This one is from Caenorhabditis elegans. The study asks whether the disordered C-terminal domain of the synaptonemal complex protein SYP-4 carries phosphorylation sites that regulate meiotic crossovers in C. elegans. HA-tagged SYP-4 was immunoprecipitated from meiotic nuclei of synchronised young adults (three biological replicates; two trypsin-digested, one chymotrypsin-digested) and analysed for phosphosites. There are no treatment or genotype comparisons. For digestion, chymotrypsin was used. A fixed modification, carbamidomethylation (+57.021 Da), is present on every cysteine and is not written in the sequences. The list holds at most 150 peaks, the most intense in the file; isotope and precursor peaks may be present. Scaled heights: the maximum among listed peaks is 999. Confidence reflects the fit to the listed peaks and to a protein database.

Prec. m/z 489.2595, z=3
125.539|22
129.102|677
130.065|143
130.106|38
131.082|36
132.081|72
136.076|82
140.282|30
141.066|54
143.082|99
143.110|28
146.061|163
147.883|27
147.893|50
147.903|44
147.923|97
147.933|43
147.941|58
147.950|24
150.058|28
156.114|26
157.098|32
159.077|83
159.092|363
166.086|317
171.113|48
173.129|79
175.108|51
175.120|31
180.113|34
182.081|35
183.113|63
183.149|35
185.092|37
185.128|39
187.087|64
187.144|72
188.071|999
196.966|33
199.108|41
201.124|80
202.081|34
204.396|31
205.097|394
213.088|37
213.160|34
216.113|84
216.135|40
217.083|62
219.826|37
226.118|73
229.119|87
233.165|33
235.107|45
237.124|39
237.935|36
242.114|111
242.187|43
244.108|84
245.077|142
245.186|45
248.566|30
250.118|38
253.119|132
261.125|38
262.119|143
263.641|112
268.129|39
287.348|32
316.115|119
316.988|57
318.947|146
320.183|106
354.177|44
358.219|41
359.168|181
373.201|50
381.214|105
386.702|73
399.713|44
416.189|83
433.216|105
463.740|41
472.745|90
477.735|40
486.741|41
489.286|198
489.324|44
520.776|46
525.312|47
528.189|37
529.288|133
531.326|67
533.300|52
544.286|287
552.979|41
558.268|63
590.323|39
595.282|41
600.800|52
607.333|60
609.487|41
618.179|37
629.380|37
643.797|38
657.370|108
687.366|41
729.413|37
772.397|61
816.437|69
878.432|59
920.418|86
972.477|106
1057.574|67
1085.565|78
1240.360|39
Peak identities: y1 +F 166.086, y2 +S 253.119, y3 +K 381.214, b3 +RSD 359.168, b4 +G 416.189, b5 +K 544.286, b6 +L 657.370, b7 +D 772.397, b7(2+) 386.702, b9 +EA 972.477, b9(2+) 486.741, b10 +I 1085.565, b11(2+) +K 607.333, y2-H2O 235.107, b5-H2O(2+) 263.641, b6-H2O(2+) 320.183, b9-H2O(2+) 477.735, int. DEA 316.115
Sequence: RSDGKLDEAIKSF [99%]
Modified residues: none; Precursor mass error: -0.4 ppm; Explained intensity: 21%; Cleavages seen: 9 of 12; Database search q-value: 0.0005; Organism: Caenorhabditis elegans; Measured neutral mass: 1464.757 Da; Stretches of unproven order: R1-D3, E8-A9